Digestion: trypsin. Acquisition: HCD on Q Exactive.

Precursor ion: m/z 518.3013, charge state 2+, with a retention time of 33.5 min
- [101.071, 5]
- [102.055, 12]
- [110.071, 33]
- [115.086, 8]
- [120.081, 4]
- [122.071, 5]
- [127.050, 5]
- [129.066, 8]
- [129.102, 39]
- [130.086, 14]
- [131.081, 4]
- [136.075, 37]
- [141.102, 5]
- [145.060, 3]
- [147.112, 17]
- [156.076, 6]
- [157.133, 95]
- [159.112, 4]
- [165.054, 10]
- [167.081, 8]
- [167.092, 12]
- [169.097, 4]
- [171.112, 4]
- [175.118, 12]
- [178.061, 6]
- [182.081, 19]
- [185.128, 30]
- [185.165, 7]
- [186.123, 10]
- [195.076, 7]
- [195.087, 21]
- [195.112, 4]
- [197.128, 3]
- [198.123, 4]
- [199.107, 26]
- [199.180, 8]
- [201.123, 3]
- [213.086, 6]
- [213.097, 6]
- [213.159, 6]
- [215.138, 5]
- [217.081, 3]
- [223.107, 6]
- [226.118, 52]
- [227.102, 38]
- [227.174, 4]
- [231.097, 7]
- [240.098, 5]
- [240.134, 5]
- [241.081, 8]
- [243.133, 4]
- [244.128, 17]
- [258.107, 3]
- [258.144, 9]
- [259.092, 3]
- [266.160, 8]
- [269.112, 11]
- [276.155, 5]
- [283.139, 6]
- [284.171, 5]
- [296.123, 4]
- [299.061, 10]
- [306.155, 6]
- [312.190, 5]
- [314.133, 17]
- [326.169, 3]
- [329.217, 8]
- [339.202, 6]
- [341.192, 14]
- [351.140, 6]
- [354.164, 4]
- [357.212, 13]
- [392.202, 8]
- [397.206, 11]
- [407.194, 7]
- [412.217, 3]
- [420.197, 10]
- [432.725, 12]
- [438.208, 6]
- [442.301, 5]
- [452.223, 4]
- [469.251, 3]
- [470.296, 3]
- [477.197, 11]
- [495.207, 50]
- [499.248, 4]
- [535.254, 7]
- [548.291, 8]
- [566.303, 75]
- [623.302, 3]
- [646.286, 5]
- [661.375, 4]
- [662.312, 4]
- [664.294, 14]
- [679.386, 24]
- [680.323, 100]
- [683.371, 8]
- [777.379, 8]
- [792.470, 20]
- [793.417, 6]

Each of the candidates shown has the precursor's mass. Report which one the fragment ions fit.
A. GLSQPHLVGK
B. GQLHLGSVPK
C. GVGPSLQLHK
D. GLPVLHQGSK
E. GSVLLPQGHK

Best fit: E

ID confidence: secure, 99%
Peak annotations: 101.071 = imm(Q) | 110.071 = imm(H) | 127.050 = b2-H2O | 129.102 = y1-H2O | 130.086 = y1-NH3 | 145.060 = b2 | 147.112 = y1 | 226.118 = b3-H2O | 244.128 = b3 | 266.160 = y2-H2O | 283.139 = int. PQG | 284.171 = y2 | 329.217 = a4 | 339.202 = b4-H2O | 341.192 = y3 | 357.212 = b4 | 420.197 = int. PQGH | 442.301 = a5 | 452.223 = y4-NH3 | 469.251 = y4 | 470.296 = b5 | 566.303 = y5 | 679.386 = y6 | 792.470 = y7